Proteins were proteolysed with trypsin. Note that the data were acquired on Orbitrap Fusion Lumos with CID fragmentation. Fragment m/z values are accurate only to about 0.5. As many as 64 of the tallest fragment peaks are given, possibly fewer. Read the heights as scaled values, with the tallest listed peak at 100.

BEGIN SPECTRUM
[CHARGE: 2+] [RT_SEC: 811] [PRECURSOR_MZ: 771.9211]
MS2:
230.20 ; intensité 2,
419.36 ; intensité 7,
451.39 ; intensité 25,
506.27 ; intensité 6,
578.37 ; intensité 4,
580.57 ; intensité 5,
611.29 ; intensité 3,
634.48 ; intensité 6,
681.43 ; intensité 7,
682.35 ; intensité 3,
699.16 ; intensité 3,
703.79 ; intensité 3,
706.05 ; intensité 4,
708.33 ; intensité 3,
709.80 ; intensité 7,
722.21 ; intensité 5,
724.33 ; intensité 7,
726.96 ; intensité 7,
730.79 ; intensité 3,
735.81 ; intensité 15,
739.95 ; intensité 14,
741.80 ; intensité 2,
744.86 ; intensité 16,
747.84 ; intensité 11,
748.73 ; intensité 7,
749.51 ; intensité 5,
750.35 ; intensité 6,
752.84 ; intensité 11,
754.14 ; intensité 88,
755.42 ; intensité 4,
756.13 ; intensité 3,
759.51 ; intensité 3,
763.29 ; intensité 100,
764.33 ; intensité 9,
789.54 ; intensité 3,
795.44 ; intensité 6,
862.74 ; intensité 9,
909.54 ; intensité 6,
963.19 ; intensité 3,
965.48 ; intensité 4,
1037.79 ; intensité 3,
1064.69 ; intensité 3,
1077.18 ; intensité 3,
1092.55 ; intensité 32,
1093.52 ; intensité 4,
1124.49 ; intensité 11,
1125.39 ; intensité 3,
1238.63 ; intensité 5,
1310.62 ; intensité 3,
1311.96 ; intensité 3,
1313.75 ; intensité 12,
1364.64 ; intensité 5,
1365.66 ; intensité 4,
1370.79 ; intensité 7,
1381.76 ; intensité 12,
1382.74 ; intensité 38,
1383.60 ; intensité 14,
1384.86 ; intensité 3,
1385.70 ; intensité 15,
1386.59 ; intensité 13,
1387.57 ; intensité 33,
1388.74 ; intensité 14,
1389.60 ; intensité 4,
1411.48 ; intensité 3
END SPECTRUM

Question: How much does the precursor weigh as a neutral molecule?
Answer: Neutral mass: 1541.828 Da; formula: (m/z − 1.00728) × 2.

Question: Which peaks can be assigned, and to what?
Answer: 451.39 y1 +K(+304.21), 580.57 y2 +E, 681.43 y3 +T, 795.44 y4 +N, 909.54 y5 +N, 1124.49 y7 +SQ, 419.36 b1 +(+304.21)-N, 506.27 b2 +S, 634.48 b3 +Q, 1092.55 b7, 763.29 prec-H2O^2+, 682.35 y3 13C, 1093.52 b7 13C, 1125.39 y7 13C

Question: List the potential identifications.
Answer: {"(+304.21)-NSQNNTEK(+304.21)": "99%"}

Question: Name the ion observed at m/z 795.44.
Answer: Identity of m/z 795.44: y4 - the last 4 residues (NTEK), charge 1+.

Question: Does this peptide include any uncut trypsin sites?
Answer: None were missed.

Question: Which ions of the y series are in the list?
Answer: y1, y2, y3, y4, y5 and y7.

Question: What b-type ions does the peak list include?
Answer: b1, b2, b3 and b7.